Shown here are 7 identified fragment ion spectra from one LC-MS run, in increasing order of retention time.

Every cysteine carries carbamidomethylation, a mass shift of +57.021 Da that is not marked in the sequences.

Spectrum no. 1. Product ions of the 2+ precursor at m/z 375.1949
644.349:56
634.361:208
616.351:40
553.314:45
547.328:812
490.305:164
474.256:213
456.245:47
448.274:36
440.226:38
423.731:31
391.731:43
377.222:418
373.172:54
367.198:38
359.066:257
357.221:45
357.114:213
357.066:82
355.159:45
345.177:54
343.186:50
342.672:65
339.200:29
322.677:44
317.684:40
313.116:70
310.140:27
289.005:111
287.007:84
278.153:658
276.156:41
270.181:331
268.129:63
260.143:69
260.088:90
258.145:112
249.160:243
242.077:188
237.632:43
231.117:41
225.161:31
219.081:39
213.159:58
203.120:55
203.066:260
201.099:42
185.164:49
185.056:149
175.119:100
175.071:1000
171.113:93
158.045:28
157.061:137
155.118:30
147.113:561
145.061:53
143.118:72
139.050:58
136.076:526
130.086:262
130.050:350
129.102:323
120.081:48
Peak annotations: 129.10 [y1-H2O], 130.09 [y1-NH3], 143.12 [internal GL-CO], 145.06 [internal SG], 147.11 [y1], 171.11 [internal GL], 175.07 [a2], 185.06 [b2-H2O], 185.16 [internal LV-CO], 203.07 [b2], 203.12 [internal VM-CO], 213.16 [internal LV], 231.12 [internal VM], 242.08 [b3-H2O], 258.15 [internal SGL], 260.09 [b3], 260.14 [y2-H2O], 270.18 [internal GLV], 278.15 [y2], 317.68 [y6^2], 345.18 [a4], 355.16 [b4-H2O], 373.17 [b4], 377.22 [y3], 490.31 [y4], 547.33 [y5], 616.35 [y6-H2O], 634.36 [y6]
Candidate: DSGLVMK
ID confidence: almost certain, 99%
Other contenders: none
Calculated mass: 748.3789 Da
Explained intensity: 65%
Protein: Glucoamylase (glaA, P36914)
Measured neutral mass: 748.375 Da

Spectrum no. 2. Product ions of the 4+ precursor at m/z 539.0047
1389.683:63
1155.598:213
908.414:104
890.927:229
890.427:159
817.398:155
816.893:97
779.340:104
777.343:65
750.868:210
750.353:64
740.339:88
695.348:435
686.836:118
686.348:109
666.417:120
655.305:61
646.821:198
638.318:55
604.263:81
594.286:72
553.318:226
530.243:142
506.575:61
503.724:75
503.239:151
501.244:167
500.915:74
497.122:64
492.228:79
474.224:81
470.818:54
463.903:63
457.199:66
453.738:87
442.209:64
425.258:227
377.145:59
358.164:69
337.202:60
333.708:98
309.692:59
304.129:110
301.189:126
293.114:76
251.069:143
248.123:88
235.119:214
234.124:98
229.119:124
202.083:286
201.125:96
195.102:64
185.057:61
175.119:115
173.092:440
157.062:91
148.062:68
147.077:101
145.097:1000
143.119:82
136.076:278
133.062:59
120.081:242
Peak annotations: 120.08 [imm F], 145.10 [a2], 173.09 [b2], 175.12 [y1], 202.08 [internal SN], 235.12 [internal PH], 333.71 [y5^2], 377.15 [internal NFD], 425.26 [y3], 463.90 [y12^3], 474.22 [y16^4], 553.32 [y4], 638.32 [y11-NH3^2], 646.82 [y11^2], 666.42 [y5], 686.35 [y12-H2O^2], 686.84 [y12-NH3^2], 695.35 [y12^2], 750.87 [y13-NH3^2], 816.89 [y14^2], 817.40 [y14^2 isotope], 890.43 [y15^2], 890.93 [y15^2 isotope], 1389.68 [y12]
Candidate: TASNFDQPHSDESALQHLR
ID confidence: almost certain, 99%
Other contenders: none
Calculated mass: 2151.9934 Da
Explained intensity: 57%
Protein: DNA, SC111 (AO090701000344, Q2U8P6)
Measured neutral mass: 2151.990 Da

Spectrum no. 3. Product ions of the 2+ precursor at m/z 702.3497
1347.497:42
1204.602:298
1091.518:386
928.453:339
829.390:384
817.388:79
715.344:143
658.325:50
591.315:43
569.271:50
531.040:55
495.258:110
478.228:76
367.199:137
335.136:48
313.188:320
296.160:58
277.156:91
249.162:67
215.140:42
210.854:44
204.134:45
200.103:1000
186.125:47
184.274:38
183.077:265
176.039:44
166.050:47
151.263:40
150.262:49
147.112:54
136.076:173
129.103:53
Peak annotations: 129.10 [y1-H2O], 136.08 [imm Y], 147.11 [y1], 183.08 [b2-NH3], 186.13 [y2-H2O], 200.10 [b2], 204.13 [y2], 249.16 [internal LY-CO], 277.16 [internal LY], 296.16 [b3-NH3], 313.19 [b3], 335.14 [internal NGY], 367.20 [y3], 478.23 [y4-NH3], 495.26 [y4], 658.33 [y5], 715.34 [y6], 829.39 [y7], 928.45 [y8], 1091.52 [y9], 1204.60 [y10]
Candidate: AQLYVNGYQYGK
ID confidence: almost certain, 99%
Other contenders: none
Calculated mass: 1402.6881 Da
Explained intensity: 88%
Protein: Beta-galactosidase A (lacA, Q2UCU3)
Measured neutral mass: 1402.685 Da

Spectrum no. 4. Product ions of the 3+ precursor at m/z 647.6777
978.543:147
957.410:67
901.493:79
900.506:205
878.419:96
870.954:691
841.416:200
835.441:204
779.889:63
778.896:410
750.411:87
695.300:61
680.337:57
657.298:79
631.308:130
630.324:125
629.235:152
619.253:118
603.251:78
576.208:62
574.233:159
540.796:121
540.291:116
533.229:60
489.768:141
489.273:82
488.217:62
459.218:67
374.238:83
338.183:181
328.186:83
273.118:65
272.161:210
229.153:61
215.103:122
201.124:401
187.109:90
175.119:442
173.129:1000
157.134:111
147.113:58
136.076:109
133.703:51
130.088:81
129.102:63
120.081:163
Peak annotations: 129.10 [y1-H2O], 130.09 [y1-NH3], 147.11 [y1], 173.13 [a2], 201.12 [b2], 272.16 [b3], 328.19 [y7-NH3^2], 374.24 [y4], 778.90 [y16^2], 835.44 [y17^2], 841.42 [b18^2], 870.95 [y18^2], 900.51 [y9]
Candidate: SIAIGGRPSSDPMQGIGGIK
ID confidence: highly likely, 90%
Other contenders: none
Calculated mass: 1940.0149 Da
Explained intensity: 51%
Protein: DNA, SC111 (AO090701000579, Q2U842)
Measured neutral mass: 1940.011 Da

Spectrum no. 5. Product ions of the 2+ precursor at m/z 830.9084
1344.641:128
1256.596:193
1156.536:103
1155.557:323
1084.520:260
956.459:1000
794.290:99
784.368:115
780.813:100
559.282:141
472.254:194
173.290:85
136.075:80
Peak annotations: 472.25 [y4], 559.28 [y5], 956.46 [y8], 1084.52 [y9], 1155.56 [y10], 1256.60 [y11]
Candidate: FGLSTAQPNWSPEAR
ID confidence: highly likely, 90%
Other contenders: none
Calculated mass: 1659.8005 Da
Explained intensity: 75%
Protein: S-methyl-5'-thioadenosine phosphorylase (AO090001000546, Q2UN10)
Measured neutral mass: 1659.802 Da

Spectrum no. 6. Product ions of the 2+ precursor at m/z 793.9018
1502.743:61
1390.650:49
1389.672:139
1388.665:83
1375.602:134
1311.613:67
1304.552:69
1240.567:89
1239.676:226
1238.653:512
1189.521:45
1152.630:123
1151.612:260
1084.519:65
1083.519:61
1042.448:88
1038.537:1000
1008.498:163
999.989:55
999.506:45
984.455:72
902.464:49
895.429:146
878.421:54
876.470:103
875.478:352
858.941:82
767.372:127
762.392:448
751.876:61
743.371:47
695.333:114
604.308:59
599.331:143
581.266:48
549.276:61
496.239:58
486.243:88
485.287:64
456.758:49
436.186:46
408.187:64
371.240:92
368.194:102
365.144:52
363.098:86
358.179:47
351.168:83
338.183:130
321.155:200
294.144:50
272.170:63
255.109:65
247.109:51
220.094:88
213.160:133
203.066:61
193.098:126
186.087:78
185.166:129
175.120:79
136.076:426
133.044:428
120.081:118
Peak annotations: 136.08 [imm Y], 175.12 [y1], 186.09 [b3], 371.24 [y3], 408.19 [a5], 436.19 [b5], 485.29 [y4], 549.28 [b6], 599.33 [y5], 762.39 [y6], 875.48 [y7], 1038.54 [y8], 1084.52 [b10-H2O], 1151.61 [y9], 1238.65 [y10]
Candidate: GAGYSIYLYNNPVR
ID confidence: almost certain, 99%
Other contenders: none
Calculated mass: 1585.7889 Da
Explained intensity: 44%
Protein: DNA, SC012 (AO090012000708, Q2UC76)
Measured neutral mass: 1585.789 Da

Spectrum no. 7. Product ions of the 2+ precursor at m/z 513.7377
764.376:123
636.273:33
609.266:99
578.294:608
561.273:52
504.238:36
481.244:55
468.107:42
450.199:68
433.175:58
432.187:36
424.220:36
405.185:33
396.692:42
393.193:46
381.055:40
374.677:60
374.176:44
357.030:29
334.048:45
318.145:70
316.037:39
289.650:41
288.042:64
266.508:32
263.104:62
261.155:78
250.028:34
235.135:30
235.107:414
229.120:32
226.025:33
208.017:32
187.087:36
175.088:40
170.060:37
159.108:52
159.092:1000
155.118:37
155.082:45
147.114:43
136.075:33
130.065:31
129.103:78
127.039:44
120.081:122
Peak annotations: 120.08 [imm F], 129.10 [y1-H2O], 136.08 [imm Y], 147.11 [y1], 155.08 [internal PG], 159.09 [imm W], 235.11 [a2], 261.16 [y2], 263.10 [b2], 289.65 [y5^2], 318.15 [internal PGY], 374.18 [y6-NH3^2], 424.22 [y3], 432.19 [internal PGYN], 481.24 [y4], 561.27 [y5-NH3], 578.29 [y5], 764.38 [y6]
Candidate: DFWPGYNK
ID confidence: almost certain, 99%
Other contenders: none
Calculated mass: 1025.4607 Da
Explained intensity: 71%
Measured neutral mass: 1025.461 Da

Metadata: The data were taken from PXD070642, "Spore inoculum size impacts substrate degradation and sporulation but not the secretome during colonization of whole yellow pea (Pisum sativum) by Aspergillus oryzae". Species in the dataset: Lathyrus oleraceus and Aspergillus oryzae RIB40. The study asks how spore inoculum size affects solid-state fermentation of whole yellow pea by Aspergillus oryzae, grown for 7 days. Aqueous extracts of colonized peas from different inoculum sizes were compared by secretome proteomics, alongside enzyme assays, colonization, biomass loss and sporulation. Recorded for this sample: material: aqueous extract of colonized pea; time: 7 days; medium: whole yellow pea (solid-state fermentation). Proteins were subjected to digestion with trypsin. Run on Orbitrap Exploris 480.